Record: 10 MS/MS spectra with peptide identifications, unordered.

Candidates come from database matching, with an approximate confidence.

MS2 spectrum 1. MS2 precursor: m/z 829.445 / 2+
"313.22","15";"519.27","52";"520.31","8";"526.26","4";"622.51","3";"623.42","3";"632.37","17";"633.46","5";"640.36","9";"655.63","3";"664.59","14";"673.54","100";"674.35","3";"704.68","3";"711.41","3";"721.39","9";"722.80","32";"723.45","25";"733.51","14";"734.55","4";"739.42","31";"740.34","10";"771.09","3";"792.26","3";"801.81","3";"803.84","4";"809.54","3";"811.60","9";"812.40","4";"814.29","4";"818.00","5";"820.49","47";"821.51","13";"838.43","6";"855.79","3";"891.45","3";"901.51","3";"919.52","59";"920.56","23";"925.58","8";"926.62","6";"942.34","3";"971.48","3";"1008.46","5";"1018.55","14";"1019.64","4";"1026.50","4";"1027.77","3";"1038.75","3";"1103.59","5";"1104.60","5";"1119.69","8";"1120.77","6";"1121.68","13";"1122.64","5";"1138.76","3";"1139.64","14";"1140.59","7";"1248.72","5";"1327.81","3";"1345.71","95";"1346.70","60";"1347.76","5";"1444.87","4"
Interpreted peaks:
  519.27 y5
  632.37 y6 +L
  733.51 y7 +T
  919.52 y9 +VS
  1018.55 y10 +V
  1119.69 y11 +T
  1248.72 y12 +E
  1345.71 y13 +P
  673.54 y13^2
  1444.87 y14 +V
  722.80 y14^2
  313.22 b3 +VNV
  640.36 b6 +PET
  739.42 b7 +V
  838.43 b8 +V
  925.58 b9 +S
  1026.50 b10 +T
  1139.64 b11 +L
  901.51 y9-H2O
  1327.81 y13-H2O
  664.59 y13-H2O^2
  623.42 b6-NH3
  721.39 b7-H2O
  1121.68 b11-H2O
  711.41 a7
  520.31 y5 isotope
  633.46 y6 isotope
  734.55 y7 isotope
  740.34 b7 isotope
  920.56 y9 isotope
  1019.64 y10 isotope
  1120.77 y11 isotope
  1140.59 b11 isotope
  1346.70 y13 isotope
Sequence: VNVPETVVSTLPSGMK
Confidence: confident, 99%
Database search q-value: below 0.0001 | Stretches of unproven order: V1-N2, P12-K16

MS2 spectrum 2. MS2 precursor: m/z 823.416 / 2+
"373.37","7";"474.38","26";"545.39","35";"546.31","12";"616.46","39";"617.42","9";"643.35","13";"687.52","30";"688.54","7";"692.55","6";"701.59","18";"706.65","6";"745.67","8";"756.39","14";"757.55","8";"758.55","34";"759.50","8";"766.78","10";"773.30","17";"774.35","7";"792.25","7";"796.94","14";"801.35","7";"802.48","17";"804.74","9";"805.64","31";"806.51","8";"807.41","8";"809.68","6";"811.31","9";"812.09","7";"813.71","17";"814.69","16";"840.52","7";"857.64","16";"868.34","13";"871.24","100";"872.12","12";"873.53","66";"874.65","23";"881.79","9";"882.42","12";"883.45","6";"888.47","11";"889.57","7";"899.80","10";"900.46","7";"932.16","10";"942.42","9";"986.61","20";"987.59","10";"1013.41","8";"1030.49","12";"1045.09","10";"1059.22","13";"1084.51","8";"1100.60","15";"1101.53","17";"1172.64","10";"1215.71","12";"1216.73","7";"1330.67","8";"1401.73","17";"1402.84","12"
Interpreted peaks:
  373.37 y3 +VVR
  474.38 y4 +T
  545.39 y5 +A
  616.46 y6 +A
  687.52 y7 +A
  758.55 y8 +A
  873.53 y9 +D
  986.61 y10 +L
  1100.60 y11 +N
  1215.71 y12 +D
  1330.67 y13 +D
  1401.73 y14 +A
  701.59 y14^2
  546.31 b5
  773.30 b7 +NL
  888.47 b8 +D
  1030.49 b10 +AA
  1101.53 b11 +A
  1172.64 b12 +A
  692.55 y14-H2O^2
  643.35 b6-NH3
  756.39 b7-NH3
  942.42 b9-NH3
  1013.41 b10-NH3
  1084.51 b11-NH3
  617.42 y6 isotope
  688.54 y7 isotope
  757.55 b7-NH3 isotope
  759.50 y8 isotope
  774.35 b7 isotope
  874.65 y9 isotope
  889.57 b8 isotope
  987.59 y10 isotope
  1216.73 y12 isotope
  1402.84 y14 isotope
Sequence: IMADDNLDAAAATVVR
Confidence: confident, 99%
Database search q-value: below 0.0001 | Stretches of unproven order: I1-M2, V14-R16

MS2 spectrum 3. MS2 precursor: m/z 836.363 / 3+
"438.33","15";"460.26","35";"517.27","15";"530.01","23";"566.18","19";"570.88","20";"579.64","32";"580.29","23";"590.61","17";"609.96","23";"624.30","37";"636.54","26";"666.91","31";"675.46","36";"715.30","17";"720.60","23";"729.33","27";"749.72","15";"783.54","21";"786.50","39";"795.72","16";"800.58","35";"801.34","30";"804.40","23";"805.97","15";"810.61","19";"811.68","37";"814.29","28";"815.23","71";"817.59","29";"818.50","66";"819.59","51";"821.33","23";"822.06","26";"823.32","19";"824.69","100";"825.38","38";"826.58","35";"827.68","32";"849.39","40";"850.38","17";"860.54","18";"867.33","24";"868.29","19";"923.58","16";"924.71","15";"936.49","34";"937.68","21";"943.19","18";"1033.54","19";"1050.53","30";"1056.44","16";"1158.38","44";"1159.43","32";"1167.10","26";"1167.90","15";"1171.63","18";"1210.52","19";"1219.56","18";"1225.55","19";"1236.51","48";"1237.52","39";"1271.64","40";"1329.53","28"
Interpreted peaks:
  849.39 y7
  936.49 y8 +S
  1050.53 y9 +N
  1236.51 y11 +GE
  675.46 y12^2 +I
  1271.64 b11
  636.54 b11^2
  729.33 b13^2 +GE
  786.50 b14^2 +N
  1167.10 b21^2
  1219.56 y11-NH3
  609.96 y11-H2O^2
  850.38 y7 isotope
  937.68 y8 isotope
  1237.52 y11 isotope
Sequence: TC[Carbamidomethyl]AC[Carbamidomethyl]SHINDVIGENSC[Carbamidomethyl]NTEGLR
Confidence: probable, 90%
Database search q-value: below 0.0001 | Taxon: Magallana gigas | Stretches of unproven order: T1-V10, G12-E13, C16-L21

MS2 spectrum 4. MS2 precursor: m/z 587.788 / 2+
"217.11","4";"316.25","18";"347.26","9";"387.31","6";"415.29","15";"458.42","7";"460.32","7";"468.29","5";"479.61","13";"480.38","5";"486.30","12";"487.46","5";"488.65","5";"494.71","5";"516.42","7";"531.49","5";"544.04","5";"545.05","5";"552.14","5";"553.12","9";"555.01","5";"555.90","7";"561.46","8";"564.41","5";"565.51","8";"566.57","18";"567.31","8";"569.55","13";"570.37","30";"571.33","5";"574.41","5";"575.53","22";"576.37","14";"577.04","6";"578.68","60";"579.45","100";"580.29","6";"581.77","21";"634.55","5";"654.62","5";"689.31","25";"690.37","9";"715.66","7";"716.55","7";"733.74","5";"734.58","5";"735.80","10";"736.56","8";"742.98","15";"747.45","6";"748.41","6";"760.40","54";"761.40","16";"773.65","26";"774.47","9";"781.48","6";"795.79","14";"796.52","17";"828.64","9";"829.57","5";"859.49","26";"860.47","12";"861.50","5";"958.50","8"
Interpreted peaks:
  347.26 y3 +GDR
  460.32 y4 +L
  689.31 y6 +ND
  760.40 y7 +A
  859.49 y8 +V
  958.50 y9 +V
  217.11 b2 +TD
  316.25 b3 +V
  415.29 b4 +V
  486.30 b5 +A
  468.29 b5-H2O
  387.31 a4
  578.68 prec-H2O^2
  690.37 y6 isotope
  761.40 y7 isotope
  860.47 y8 isotope
Sequence: TDVVANDLGDR
Confidence: confident, 99%
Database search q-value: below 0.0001 | Stretches of unproven order: T1-D2, N6-D7, G9-R11

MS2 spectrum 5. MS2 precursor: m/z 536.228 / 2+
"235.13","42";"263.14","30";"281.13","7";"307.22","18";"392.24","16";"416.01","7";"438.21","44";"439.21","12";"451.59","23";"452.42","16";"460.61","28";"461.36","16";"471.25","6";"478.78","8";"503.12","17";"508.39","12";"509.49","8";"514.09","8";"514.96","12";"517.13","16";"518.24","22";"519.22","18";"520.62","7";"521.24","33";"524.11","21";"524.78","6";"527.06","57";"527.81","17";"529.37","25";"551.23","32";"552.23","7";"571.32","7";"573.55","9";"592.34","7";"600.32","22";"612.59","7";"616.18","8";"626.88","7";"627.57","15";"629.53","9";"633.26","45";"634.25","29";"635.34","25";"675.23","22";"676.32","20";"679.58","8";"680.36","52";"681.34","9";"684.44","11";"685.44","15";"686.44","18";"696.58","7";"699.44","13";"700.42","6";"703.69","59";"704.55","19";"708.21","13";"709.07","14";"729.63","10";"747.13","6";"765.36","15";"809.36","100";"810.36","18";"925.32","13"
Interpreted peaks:
  307.22 y2 +C[Carbamidomethyl]K
  438.21 y3 +M
  551.23 y4 +I
  680.36 y5 +E
  809.36 y6 +E
  478.78 y7^2 +F
  263.14 b2 +DF
  392.24 b3 +E
  521.24 b4 +E
  765.36 b6 +IM
  925.32 b7 +C[Carbamidomethyl]
  503.12 b4-H2O
  235.13 a2
  527.06 prec-H2O^2
  439.21 y3 isotope
  552.23 y4 isotope
  681.34 y5 isotope
  810.36 y6 isotope
Sequence: DFEEIMC[Carbamidomethyl]K
Confidence: confident, 99%
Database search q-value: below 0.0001 | Stretches of unproven order: none

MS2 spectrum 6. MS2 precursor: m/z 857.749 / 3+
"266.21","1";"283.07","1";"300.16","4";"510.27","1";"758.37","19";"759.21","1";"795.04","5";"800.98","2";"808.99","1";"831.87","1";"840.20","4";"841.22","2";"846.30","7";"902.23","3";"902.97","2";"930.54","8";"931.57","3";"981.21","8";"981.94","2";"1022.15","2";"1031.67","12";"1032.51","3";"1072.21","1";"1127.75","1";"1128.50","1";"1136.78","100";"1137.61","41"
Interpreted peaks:
  902.23 y16^2
  930.54 y17^2 +G
  981.21 y18^2 +T
  1031.67 y19^2 +T
  1136.78 y21^2 +PI
  758.37 y21^3
  300.16 b3 +NGQ
  510.27 b5 +PI
Sequence: NGQPITTGGNYETTYIEGASDKVR
Confidence: probable, 90%
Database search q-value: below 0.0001 | Stretches of unproven order: N1-Q3, P4-I5, G9-R24

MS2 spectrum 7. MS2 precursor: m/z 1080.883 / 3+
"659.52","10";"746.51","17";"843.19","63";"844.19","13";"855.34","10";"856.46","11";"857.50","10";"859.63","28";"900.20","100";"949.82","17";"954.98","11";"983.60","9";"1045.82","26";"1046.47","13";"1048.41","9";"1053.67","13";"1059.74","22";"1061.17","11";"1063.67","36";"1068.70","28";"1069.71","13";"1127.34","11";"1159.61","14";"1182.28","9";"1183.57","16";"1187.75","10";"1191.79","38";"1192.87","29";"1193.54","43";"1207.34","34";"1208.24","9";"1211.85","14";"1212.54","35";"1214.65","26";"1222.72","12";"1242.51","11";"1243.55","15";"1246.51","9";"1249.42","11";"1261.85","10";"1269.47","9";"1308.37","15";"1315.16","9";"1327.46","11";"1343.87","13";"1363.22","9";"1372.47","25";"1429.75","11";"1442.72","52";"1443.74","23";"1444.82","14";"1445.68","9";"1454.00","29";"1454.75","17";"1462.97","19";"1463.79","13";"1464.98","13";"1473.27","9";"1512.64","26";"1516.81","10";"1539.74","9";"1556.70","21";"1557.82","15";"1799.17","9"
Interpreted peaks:
  659.52 y7
  746.51 y8 +S
  859.63 y9 +L
  1214.65 y12 +QQV
  1429.75 y14 +SQ
  1516.81 y15 +S
  843.19 y17^2 +PA
  1799.17 y18 +N
  900.20 y18^2
  1127.34 y22^2
  1207.34 y23^2 +C[Carbamidomethyl]
  1308.37 y25^2 +MA
  1372.47 y26^2 +Q
  1442.72 b13
  1556.70 b14 +N
  1191.79 b22^2
  1327.46 b25^2 +LSA
  1462.97 b28^2 +ATV
  1512.64 b29^2 +V
  1068.70 y11-H2O
  1212.54 b11-H2O
  1539.74 b14-NH3
  949.82 y19^2 or b18^2
  1069.71 y11-H2O isotope
  1443.74 b13 isotope
  1557.82 b14 isotope
Sequence: ANQAIQMAC[Carbamidomethyl]QNLVNPASSQQQVLSAATVVAK
Confidence: confident, 99%
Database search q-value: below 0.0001 | Stretches of unproven order: A1-I5, M7-A8, Q10-V13, P15-A16, S18-Q19, Q20-V22, A26-V28, A30-K31

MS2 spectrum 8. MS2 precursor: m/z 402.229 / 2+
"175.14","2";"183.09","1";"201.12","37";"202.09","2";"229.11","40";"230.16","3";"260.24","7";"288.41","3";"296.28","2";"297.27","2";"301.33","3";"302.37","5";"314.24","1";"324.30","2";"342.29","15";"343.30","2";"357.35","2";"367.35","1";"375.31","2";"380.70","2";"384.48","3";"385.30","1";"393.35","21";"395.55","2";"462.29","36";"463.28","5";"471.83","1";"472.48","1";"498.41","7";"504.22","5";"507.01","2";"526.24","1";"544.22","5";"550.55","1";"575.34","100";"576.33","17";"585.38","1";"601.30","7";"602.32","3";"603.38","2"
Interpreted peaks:
  260.24 y2 +LK
  462.29 y4 +SD
  575.34 y5 +I
  229.11 b2 +DL
  342.29 b3 +I
  544.22 b5 +SD
  324.30 b3-H2O
  201.12 a2
  393.35 prec-H2O^2
  463.28 y4 isotope
  576.33 y5 isotope
Sequence: DLISDLK
Confidence: probable, 95%
Stretches of unproven order: D1-L2, S4-D5, L6-K7

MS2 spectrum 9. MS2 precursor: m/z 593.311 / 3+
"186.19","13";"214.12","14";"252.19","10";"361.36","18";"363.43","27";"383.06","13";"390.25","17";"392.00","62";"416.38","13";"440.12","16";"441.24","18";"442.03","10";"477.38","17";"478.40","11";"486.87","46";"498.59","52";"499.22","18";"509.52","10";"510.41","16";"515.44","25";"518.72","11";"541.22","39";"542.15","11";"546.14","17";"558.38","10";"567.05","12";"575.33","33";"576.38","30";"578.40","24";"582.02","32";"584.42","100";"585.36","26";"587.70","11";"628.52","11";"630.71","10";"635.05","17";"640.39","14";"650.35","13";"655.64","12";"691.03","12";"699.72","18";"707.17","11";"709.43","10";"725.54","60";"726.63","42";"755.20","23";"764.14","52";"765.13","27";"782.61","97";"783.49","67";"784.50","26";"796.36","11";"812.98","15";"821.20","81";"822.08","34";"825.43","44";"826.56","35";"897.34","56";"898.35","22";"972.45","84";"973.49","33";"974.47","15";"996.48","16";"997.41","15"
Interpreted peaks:
  416.38 y3 +LKR
  515.44 y4 +V
  628.52 y5 +L
  725.54 y6 +P
  363.43 y6^2
  782.61 y7 +G
  498.59 y9^2 +NV
  584.42 y11^2 +GD
  635.05 y12^2 +T
  699.72 y13^2 +E
  764.14 y14^2 +E
  821.20 y15^2 +N
  252.19 b2 +HN
  897.34 b8
  996.48 b9 +V
  650.35 b6-H2O
  392.00 y7^2 or b7^2
  587.70 prec-H2O^3
  898.35 b8 isotope
Sequence: HNEETGDNVGPLVLKR
Confidence: confident, 99%
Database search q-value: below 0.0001 | Taxon: Magallana gigas | Stretches of unproven order: G6-D7, L14-R16

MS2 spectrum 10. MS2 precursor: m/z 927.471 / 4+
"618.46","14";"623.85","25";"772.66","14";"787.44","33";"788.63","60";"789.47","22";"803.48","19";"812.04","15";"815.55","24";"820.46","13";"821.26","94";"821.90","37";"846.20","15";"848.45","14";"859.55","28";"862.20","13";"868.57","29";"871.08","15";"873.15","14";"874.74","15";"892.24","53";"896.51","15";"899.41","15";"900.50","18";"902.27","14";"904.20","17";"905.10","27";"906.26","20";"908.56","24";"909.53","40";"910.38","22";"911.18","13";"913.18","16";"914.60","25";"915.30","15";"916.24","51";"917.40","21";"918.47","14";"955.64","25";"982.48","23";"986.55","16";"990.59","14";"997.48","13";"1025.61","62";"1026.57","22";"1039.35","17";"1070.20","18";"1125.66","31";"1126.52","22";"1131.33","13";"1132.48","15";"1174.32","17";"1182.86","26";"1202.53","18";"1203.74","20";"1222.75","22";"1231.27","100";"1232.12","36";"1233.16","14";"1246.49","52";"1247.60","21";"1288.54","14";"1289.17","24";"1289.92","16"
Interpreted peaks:
  1025.61 y18^2
  1125.66 y20^2 +SL
  1182.86 y21^2 +N
  1231.27 y22^2 +P
  821.26 y22^3
  618.46 b5
  803.48 b7 +QG
  1246.49 b11
  873.15 b16^2
  986.55 b18^2 or b9-NH3
  1247.60 b11 isotope
Sequence: LRGQYQGLSQDPNSLSNLDQDLPNNMIHQVAIK
Confidence: probable, 90%
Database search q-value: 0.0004 | Stretches of unproven order: L1-Y5, Q6-G7, L8-D11, S14-L15, N17-K33

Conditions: The sample originates from Magallana gigas. Proteolysis: trypsin. The fragment scans are low resolution (about ±0.5 m/z).